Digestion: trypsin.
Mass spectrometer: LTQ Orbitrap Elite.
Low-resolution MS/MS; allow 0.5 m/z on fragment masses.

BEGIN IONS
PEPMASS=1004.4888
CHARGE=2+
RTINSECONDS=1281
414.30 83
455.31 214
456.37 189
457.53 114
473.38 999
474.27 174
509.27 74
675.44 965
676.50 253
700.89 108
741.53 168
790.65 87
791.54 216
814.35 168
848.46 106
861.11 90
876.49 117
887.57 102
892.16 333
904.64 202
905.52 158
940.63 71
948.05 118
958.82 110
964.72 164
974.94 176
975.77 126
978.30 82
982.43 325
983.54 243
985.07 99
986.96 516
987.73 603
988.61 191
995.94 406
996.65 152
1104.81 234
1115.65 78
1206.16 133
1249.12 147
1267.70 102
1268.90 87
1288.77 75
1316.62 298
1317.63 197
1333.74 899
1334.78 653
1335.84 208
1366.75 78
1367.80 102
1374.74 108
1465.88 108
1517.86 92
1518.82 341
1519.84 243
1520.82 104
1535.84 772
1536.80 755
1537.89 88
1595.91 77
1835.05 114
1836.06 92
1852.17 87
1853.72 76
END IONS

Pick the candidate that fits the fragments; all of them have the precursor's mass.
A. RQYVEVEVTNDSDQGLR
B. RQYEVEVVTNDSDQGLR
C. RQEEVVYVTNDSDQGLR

The answer is RQEEVVYVTNDSDQGLR, option C.

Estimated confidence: 0.99
Fragment matches: [(473.38, "y4"), (675.44, "y6"), (1333.74, "b11"), (1535.84, "b13"), (1536.80, "b13 iso1"), (1334.78, "b11 iso1"), (995.94, "p-H2O^2+"), (1518.82, "b13-NH3"), (676.50, "y6 iso1"), (1519.84, "b13-NH3 iso1"), (1104.81, "b9 or y10"), (904.64, "b7 or y8"), (474.27, "y4 iso1"), (741.53, "b6"), (1835.05, "y16-NH3"), (1465.88, "y13"), (887.57, "b7-NH3 or y8-NH3"), (1267.70, "y11"), (1517.86, "b13-H2O"), (1836.06, "y16-NH3 iso1"), (861.11, "b15^2+"), (790.65, "y7"), (1268.90, "y11 iso1"), (1852.17, "y16"), (414.30, "b3"), (1366.75, "y12")]